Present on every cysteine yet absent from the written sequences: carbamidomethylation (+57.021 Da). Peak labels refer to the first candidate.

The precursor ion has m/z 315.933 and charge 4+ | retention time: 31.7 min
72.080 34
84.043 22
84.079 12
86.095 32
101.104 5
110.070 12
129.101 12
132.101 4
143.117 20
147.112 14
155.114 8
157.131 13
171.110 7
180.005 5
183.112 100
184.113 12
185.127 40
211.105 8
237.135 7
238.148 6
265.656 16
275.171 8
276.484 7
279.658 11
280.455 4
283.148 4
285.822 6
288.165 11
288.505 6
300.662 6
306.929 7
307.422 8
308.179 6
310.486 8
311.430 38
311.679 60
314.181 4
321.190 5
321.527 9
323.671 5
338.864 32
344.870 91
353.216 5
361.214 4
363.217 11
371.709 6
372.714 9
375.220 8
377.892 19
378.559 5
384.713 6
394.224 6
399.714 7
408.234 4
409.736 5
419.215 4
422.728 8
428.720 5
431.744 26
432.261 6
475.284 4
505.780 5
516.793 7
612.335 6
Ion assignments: 147.112 = y1+ +K, 275.171 = y3+ +GA, 475.284 = y5+ +SL, 238.148 = y5++, 612.335 = y6+ +H, 363.217 = y7++ +L, 431.744 = y8++ +H, 288.165 = y8+++, 321.190 = y9+++ +V, 516.793 = y10++ +A, 344.870 = y10+++, 377.892 = y11+++ +V, 129.101 = y1-H2O+, 211.105 = b2-H2O+, 384.713 = b7-H2O++, 311.430 = parent-H2O++++, 311.679 = parent-NH3++++, 237.135 = int. VH, 72.080 = Imm-V, 84.043 = Imm-E-H2O, 84.079 = Imm-K-NH3, 86.095 = Imm-L/I, 110.070 = Imm-H
Match: EVAVHLHSLGAK 0.99
Mods: none
From protein: fructose-bisphosphate aldolase (L484_022958, W9RFS1)
Position in protein: 25-36

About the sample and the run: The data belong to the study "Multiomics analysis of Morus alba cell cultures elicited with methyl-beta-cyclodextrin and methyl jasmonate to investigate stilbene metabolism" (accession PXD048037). Taxon: Morus alba. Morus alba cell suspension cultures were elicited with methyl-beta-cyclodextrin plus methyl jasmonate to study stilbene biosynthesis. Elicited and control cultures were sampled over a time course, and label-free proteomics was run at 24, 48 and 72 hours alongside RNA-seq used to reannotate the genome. Sample details: material: suspension culture cells; extract: total protein, phenol extraction, tryptic digest; time: 48 h. The proteins had been digested by trypsin. Acquisition: CID on 6550 iFunnel Q-TOF LC/MS.